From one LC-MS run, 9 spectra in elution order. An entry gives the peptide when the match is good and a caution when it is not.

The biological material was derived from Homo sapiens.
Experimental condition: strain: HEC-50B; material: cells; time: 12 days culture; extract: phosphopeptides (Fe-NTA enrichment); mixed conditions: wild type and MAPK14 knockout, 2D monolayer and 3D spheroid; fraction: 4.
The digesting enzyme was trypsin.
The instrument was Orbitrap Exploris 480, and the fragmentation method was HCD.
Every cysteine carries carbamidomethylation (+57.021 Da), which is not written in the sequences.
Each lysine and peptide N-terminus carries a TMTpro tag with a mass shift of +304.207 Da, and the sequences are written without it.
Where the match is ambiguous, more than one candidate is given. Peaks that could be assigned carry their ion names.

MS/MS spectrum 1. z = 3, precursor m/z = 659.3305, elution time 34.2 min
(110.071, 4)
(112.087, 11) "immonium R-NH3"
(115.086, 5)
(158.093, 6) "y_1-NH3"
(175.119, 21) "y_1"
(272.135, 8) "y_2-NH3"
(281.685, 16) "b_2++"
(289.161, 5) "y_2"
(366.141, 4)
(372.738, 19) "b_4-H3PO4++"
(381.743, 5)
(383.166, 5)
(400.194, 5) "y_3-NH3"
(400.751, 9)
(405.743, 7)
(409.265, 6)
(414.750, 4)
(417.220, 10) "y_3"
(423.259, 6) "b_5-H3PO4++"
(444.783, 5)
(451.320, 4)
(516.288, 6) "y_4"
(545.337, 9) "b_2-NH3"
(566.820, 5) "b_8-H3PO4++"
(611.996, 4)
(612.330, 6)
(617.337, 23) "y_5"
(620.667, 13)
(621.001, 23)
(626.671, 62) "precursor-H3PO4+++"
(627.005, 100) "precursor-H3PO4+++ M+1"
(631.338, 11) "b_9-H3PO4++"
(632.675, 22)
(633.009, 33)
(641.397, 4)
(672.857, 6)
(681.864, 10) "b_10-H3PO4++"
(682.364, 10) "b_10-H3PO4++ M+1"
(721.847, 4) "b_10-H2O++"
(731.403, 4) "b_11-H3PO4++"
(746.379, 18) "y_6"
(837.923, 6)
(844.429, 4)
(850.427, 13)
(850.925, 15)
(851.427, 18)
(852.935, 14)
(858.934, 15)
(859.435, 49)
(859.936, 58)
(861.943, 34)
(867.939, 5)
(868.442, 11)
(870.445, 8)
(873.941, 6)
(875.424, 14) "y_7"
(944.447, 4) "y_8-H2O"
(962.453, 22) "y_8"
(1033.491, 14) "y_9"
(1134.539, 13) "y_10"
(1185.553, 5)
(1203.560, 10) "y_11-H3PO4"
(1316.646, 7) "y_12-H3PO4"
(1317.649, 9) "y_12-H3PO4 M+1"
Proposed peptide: TRLS[Phospho]TASEETVQNR [high, 95%]
Order taken from the database: T1-R2, L3-S4

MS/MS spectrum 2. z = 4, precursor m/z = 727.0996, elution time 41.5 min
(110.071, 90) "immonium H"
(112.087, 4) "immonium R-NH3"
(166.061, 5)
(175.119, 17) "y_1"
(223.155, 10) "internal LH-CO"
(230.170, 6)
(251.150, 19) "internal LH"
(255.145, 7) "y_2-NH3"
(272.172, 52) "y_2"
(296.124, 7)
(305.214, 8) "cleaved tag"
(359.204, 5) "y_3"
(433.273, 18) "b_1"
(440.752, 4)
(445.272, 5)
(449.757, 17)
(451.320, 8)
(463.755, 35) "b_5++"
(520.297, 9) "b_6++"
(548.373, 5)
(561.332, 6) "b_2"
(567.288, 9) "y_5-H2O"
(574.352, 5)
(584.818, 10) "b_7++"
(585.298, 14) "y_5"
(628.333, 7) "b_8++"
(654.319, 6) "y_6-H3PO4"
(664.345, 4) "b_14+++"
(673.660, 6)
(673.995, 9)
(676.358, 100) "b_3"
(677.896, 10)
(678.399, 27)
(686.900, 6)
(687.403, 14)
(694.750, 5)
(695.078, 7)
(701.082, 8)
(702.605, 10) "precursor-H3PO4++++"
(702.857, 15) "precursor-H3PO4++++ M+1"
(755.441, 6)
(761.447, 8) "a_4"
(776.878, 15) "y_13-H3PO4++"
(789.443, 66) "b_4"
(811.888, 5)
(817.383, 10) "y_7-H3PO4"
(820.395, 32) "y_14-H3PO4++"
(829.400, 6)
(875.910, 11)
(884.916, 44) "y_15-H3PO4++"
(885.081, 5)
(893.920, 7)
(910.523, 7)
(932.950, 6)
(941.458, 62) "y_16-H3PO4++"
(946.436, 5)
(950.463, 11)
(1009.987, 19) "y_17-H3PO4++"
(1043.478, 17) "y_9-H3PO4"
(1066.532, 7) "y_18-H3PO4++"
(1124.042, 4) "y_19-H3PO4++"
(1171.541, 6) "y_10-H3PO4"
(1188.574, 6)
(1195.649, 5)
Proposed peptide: QQDLHLESPQRQPEYS[Phospho]PESPR [very high, 98%]
Order taken from the database: P9-E14, Y15-S16, P17-E18

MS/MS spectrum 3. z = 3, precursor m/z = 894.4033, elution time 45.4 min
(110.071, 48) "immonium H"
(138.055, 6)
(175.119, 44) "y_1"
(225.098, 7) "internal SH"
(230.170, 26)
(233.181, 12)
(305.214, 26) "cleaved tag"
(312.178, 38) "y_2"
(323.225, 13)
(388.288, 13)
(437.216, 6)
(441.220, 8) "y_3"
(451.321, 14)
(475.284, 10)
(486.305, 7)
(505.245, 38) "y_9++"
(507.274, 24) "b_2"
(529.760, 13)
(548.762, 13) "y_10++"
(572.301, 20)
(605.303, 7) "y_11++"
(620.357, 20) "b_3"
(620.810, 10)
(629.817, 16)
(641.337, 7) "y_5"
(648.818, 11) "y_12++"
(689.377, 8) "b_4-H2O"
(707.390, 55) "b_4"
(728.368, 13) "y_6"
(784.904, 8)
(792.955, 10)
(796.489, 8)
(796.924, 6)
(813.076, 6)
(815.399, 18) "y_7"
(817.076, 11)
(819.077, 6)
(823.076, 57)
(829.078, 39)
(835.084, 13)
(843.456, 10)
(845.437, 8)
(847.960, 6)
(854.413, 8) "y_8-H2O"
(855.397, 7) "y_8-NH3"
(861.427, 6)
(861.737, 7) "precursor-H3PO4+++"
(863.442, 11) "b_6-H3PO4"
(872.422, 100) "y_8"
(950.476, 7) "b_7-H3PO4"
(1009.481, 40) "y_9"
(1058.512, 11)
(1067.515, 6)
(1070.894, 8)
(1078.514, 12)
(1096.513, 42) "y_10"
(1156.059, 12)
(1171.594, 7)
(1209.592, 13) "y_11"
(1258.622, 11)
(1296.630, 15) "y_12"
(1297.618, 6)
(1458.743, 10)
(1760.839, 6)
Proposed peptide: SDLSS[Phospho]SSGS[Phospho]LSLSHGSSSLEHR [very low, 30%]; SDLSSS[Phospho]SGS[Phospho]LSLSHGSSSLEHR [very low, 25%]; SDLSSSS[Phospho]GS[Phospho]LSLSHGSSSLEHR [very low, 20%]
The fragments leave the site open.

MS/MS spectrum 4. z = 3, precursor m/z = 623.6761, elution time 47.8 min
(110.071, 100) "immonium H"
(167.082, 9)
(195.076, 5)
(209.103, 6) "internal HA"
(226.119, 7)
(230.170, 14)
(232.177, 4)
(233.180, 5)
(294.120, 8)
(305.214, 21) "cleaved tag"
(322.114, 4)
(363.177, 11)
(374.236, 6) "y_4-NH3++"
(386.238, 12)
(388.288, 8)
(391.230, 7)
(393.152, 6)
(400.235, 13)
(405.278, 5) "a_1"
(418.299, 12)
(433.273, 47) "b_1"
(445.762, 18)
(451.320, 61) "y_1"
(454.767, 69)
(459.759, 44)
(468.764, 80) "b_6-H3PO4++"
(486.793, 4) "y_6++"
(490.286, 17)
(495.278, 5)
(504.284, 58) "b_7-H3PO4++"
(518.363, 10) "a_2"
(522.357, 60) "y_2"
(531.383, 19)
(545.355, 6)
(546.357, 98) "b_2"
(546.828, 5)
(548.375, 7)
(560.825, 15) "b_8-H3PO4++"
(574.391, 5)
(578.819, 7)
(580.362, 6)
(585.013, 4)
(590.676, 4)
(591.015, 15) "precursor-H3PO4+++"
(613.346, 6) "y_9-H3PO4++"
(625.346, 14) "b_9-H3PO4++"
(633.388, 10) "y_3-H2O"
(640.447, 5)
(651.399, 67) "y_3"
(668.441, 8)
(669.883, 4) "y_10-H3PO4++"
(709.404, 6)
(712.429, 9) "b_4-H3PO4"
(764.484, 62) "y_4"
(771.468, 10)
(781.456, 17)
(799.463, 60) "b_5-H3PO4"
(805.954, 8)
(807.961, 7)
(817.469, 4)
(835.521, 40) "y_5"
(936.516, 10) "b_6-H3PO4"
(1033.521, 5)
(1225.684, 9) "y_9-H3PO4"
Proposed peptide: QLPS[Phospho]SHALEAK [moderate, 80%]; QLPSS[Phospho]HALEAK [very low, 20%]
The fragments leave the site open.

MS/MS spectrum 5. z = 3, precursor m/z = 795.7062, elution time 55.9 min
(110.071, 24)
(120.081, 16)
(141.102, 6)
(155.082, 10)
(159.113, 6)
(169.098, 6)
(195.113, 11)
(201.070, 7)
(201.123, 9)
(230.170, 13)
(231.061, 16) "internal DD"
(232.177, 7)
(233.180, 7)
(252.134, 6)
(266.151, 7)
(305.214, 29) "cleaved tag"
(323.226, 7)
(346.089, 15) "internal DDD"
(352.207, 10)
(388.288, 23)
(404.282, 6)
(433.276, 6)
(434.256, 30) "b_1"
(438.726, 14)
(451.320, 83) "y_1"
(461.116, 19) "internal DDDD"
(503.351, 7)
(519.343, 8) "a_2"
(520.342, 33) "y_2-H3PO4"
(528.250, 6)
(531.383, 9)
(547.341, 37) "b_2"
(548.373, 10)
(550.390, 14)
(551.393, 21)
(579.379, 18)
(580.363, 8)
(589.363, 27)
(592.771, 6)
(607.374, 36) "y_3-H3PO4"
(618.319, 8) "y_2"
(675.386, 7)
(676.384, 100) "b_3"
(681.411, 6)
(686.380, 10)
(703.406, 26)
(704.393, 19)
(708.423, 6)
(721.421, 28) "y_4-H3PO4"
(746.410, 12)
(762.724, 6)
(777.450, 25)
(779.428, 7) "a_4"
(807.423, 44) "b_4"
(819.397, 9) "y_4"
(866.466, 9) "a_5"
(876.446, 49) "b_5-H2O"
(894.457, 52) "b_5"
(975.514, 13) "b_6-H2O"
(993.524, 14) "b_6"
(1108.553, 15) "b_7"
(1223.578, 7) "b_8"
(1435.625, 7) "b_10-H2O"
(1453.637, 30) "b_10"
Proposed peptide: EIEMSVDDDDINSS[Phospho]K [very high, 99%]
Order taken from the database: N12-S13

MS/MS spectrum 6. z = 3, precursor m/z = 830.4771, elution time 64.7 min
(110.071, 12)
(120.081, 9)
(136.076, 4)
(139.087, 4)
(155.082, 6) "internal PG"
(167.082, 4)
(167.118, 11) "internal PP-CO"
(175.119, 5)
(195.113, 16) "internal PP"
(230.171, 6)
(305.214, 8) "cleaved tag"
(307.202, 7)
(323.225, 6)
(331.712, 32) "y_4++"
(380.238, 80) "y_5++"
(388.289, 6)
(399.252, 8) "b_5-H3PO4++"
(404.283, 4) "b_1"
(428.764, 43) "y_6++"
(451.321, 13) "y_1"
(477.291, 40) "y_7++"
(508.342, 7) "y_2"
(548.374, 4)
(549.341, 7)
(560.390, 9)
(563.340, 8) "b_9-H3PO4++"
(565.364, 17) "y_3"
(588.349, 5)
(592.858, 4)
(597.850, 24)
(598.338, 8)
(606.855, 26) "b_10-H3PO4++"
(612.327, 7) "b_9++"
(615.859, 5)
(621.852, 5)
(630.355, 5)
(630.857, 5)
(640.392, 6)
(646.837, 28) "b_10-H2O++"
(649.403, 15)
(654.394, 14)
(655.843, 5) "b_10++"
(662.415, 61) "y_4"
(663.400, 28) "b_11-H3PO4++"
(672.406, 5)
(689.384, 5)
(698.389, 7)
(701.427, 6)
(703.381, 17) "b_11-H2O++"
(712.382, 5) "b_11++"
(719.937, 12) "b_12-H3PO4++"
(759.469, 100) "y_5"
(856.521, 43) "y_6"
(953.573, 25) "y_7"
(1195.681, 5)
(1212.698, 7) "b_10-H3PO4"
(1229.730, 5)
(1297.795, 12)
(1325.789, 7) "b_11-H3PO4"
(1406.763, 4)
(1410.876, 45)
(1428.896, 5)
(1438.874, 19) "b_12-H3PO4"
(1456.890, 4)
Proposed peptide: VRPAS[Phospho]TGGLSLLPPPPGGK [high, 90%]; VRPAST[Phospho]GGLSLLPPPPGGK [very low, 5%]
The fragments leave the site open.
Order taken from the database: R2-L9

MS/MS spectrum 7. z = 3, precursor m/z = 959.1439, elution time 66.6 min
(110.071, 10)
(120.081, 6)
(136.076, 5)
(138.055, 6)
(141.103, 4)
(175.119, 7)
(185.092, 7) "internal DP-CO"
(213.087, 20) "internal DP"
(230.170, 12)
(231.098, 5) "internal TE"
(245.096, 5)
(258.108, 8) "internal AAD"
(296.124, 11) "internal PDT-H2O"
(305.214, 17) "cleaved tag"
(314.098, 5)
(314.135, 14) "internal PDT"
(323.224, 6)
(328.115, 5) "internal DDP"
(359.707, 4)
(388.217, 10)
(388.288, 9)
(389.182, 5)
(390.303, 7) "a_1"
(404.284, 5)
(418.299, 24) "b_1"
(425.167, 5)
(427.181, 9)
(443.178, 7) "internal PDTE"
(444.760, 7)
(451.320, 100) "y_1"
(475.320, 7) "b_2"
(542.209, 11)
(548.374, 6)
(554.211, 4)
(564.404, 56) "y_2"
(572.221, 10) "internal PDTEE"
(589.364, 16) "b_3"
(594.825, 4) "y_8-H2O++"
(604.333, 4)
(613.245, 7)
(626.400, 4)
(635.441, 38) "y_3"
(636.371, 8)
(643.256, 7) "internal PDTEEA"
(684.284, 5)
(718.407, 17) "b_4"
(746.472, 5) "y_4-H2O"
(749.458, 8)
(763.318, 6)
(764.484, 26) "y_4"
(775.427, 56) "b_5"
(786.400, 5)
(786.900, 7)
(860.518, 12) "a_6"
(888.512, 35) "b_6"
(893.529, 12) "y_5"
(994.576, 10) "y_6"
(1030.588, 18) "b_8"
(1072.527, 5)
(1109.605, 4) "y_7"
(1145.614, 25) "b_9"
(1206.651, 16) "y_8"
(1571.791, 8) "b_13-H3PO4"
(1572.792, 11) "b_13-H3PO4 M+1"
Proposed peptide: IGNEGLAADLT[Phospho]DDPDTEEALK [very high, 99%]
Order taken from the database: L10-D13

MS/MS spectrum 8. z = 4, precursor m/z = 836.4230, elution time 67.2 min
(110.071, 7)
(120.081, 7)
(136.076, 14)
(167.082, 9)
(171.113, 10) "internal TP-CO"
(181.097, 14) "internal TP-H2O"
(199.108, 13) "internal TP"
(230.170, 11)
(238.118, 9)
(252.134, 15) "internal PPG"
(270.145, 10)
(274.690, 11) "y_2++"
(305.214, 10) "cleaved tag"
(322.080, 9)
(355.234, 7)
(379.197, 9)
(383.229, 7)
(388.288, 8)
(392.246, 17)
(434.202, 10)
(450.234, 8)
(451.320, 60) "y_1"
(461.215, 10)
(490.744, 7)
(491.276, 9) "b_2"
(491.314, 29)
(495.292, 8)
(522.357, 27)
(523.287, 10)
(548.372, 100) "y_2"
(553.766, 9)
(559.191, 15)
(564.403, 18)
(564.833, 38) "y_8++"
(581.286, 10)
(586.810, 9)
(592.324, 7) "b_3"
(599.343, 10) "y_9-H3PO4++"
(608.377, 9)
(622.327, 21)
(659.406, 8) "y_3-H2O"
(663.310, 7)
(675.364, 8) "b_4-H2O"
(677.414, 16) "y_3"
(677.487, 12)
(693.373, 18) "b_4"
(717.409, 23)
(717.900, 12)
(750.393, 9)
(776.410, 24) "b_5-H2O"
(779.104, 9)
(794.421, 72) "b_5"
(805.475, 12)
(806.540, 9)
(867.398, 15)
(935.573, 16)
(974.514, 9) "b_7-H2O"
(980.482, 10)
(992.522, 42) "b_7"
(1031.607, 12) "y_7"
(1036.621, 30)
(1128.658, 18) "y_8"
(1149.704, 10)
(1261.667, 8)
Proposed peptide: ADTTTPTPT[Phospho]AILAPGSPAS[Phospho]PPGSLEPK [very low, 35%]; ADTTTPTPT[Phospho]AILAPGS[Phospho]PASPPGSLEPK [very low, 25%]; ADTTTPTPTAILAPGS[Phospho]PAS[Phospho]PPGSLEPK [very low, 20%]
The fragments leave the site open.

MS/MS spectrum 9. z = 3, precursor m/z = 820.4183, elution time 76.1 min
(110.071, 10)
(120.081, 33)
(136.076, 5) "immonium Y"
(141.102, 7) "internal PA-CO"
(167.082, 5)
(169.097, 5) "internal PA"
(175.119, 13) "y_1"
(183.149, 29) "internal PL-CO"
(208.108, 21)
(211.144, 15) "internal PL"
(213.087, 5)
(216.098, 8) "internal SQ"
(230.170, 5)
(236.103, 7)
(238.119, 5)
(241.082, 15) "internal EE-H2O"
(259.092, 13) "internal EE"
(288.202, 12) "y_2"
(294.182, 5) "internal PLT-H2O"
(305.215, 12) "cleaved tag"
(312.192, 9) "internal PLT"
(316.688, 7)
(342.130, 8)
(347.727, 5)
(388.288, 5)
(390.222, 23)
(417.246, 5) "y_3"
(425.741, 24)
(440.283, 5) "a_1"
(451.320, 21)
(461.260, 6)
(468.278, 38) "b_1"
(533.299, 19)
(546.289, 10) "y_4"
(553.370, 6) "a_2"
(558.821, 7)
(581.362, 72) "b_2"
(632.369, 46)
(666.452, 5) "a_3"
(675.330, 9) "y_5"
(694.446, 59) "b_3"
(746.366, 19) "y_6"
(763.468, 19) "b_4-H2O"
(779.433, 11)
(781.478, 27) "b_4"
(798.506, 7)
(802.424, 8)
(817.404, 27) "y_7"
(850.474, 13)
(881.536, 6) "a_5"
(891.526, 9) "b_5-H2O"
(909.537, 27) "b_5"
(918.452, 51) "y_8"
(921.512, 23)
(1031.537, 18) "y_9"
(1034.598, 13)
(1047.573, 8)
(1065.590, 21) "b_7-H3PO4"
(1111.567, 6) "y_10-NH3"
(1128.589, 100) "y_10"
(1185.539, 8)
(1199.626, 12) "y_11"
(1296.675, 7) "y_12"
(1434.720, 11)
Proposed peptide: YLLSQSS[Phospho]PAPLTAAEEELR [moderate, 70%]; YLLSQS[Phospho]SPAPLTAAEEELR [very low, 30%]
The fragments leave the site open.